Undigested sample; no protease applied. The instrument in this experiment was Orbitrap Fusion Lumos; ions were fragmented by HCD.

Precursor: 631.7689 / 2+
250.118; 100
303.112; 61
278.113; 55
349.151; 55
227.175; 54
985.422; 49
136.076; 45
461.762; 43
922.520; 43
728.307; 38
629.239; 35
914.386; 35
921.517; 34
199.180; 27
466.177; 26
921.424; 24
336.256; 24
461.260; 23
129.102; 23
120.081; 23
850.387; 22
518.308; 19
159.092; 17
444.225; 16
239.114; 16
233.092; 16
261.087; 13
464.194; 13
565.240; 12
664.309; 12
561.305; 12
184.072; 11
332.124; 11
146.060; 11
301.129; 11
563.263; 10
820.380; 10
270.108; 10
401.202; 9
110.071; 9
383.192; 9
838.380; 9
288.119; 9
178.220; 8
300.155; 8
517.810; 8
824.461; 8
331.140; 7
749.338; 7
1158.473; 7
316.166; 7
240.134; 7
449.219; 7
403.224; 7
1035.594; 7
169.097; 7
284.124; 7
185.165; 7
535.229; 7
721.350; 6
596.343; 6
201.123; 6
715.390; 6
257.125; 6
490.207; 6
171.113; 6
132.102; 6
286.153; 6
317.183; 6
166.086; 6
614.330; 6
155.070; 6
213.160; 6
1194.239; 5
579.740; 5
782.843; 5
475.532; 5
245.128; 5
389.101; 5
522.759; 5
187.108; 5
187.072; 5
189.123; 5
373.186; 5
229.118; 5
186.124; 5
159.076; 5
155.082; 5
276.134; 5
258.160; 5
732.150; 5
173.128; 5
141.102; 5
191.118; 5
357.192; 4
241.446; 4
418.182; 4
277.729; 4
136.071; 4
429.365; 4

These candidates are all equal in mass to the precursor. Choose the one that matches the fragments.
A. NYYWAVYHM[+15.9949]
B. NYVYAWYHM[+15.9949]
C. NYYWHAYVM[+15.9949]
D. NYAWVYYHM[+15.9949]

Candidate D, NYAWVYYHM[+15.9949]. The matched b and y ions number 5 for A, 4 for B, 3 for C and 9 for D.

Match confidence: confident
Fragment ions: a2 250.12, y2 303.11, b2 278.11, b3 349.15, y7 985.42, Imm-Y 136.08, y5 728.31, y4 629.24, y6 914.39, y3 466.18, y7-CH4SO 921.42, y6-CH4SO 850.39, Imm-W 159.09, y2-CH4SO 239.11, b2-NH3 261.09, YYH internal 464.19, y4-CH4SO 565.24, y5-CH4SO 664.31, b3-NH3 332.12, VYYH internal 563.26, Imm-H 110.07, b3-H2O 331.14, WVY internal 449.22, b4 535.23, AWV internal 357.19